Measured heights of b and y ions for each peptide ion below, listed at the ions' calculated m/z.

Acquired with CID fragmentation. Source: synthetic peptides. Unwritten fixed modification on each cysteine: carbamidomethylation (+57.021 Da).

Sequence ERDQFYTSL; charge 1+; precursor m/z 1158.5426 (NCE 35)
1029.5000|100 (y8)
1027.4480|53 (b8)
401.1779|20 (b3)
940.4159|8 (b7)
839.3682|7 (b6)
676.3049|7 (b5)
529.2365|7 (b4)
630.3134|3 (y5)
873.3989|1 (y7)
758.3719|1 (y6)
483.2449|1 (y4)

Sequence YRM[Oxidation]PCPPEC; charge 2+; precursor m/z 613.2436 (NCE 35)
502.1966|100 (y4)
724.2905|89 (b5)
524.2230|26 (b8++)
1047.4386|22 (b8)
467.2071|14 (b3)
759.2800|14 (y6)
405.1439|11 (y3)
821.3433|9 (b6)
459.7017|6 (b7++)
320.1717|5 (b2)
564.2599|4 (b4)
411.1753|3 (b6++)
179.0485|3 (y1)
906.3154|3 (y7)
662.2272|2 (y5)
308.0911|1 (y2)
531.7119|1 (y8++)
918.3961|1 (b7)

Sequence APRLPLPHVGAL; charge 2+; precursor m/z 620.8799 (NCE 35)
555.3326|100 (b11++)
491.3033|62 (b9++)
441.7690|53 (b8++)
648.4191|45 (b6)
593.3406|37 (y6)
519.8140|36 (b10++)
882.5308|19 (b8)
359.2289|7 (y4)
585.3613|5 (y11++)
438.2823|5 (b4)
803.4774|4 (y8)
745.4719|4 (b7)
981.5992|4 (b9)
373.2396|3 (b7++)
536.8349|3 (y10++)
260.1605|3 (y3)
916.5615|3 (y9)
325.1983|3 (b3)
496.2878|3 (y5)
203.1390|2 (y2)
535.3351|2 (b5)
1038.6207|1 (b10)
706.4246|1 (y7)
1109.6578|1 (b11)
297.1739|1 (y6++)
1169.7153|1 (y11)
402.2423|1 (y8++)

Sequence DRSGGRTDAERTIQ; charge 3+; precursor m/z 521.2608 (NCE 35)
423.1967|100 (b8++)
717.3890|55 (y6)
365.6832|35 (b7++)
646.3519|34 (y5)
645.8235|30 (y12++)
602.3074|10 (y11++)
315.1593|9 (b6++)
629.3114|7 (b6)
473.2103|5 (b5)
933.4636|5 (y8)
272.1353|4 (b2)
458.7152|4 (b9++)
832.4159|3 (y7)
708.3529|3 (b13++)
523.2365|2 (b10++)
573.7968|2 (y10++)
359.1674|1 (b3)
359.1981|1 (y6++)
601.2870|1 (b11++)
416.1888|1 (b4)
545.2860|1 (y9++)
237.1088|1 (b5++)
916.4232|1 (b9)
651.8109|1 (b12++)
730.3591|1 (b7)
361.2082|1 (y3)
260.1605|1 (y2)
259.1583|1 (y4++)
845.3860|1 (b8)
208.5981|1 (b4++)
517.3093|1 (y4)
147.0764|1 (y1)
1045.4657|1 (b10)
180.0873|1 (b3++)
1201.5669|1 (b11)

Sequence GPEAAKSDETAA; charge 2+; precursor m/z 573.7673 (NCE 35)
529.2435|100 (b11++)
493.7249|25 (b10++)
986.4425|19 (b10)
554.2933|15 (b6)
426.1983|11 (b5)
792.3734|7 (y8)
721.3363|7 (y7)
885.3948|6 (b9)
355.1612|5 (b4)
496.7302|5 (y10++)
863.4105|4 (y9)
284.1241|4 (b3)
443.2010|3 (b9++)
641.3253|2 (b7)
262.1397|1 (y3)
161.0921|1 (y2)
545.2566|1 (y11++)
361.1718|1 (y7++)
506.2093|1 (y5)
432.2089|1 (y9++)

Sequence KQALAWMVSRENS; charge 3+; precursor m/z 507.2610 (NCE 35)
464.7573|100 (b8++)
707.8666|95 (b12++)
592.2686|72 (y5)
415.2231|62 (b7++)
691.3369|50 (y6)
650.8452|47 (b11++)
698.3984|44 (b6)
829.4389|42 (b7)
346.1721|36 (y6++)
586.3239|35 (b10++)
349.7029|13 (b6++)
441.2820|11 (b4)
411.6924|11 (y7++)
696.3405|8 (y12++)
512.3191|6 (b5)
822.3774|4 (y7)
220.0928|3 (y2)
328.1979|3 (b3)
632.3112|3 (y11++)
928.5073|2 (b8)
540.2505|1 (y9++)
221.1446|1 (b4++)
257.1608|1 (b2)
253.1219|1 (y4++)
1008.4567|1 (y8)

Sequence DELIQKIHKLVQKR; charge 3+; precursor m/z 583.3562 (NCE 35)
752.4959|100 (y12++)
639.4119|66 (y10++)
695.9539|66 (y11++)
643.4250|39 (y5)
245.0768|33 (b2)
553.3218|31 (b9++)
530.3409|29 (y4)
358.1609|24 (b3)
575.3826|22 (y9++)
454.7931|21 (y7++)
787.4749|17 (b13++)
511.3351|16 (y8++)
609.8639|16 (b10++)
771.5200|15 (y6)
386.2636|15 (y6++)
431.2725|12 (y3)
659.3981|8 (b11++)
977.5414|8 (b8)
471.2449|7 (b4)
840.4825|7 (b7)
908.5789|7 (y7)
723.4274|6 (b12++)
175.1190|6 (y1)
489.2744|5 (b8++)
1021.6629|2 (y8)
727.3985|2 (b6)
599.3035|2 (b5)
817.0172|1 (y13++)
322.2161|1 (y5++)
303.2139|1 (y2)
1105.6365|1 (b9)
364.2029|1 (b6++)
1218.7205|1 (b10)
1149.7578|1 (y9)
1317.7889|1 (b11)
216.1399|1 (y3++)
1445.8475|1 (b12)
1277.8164|1 (y10)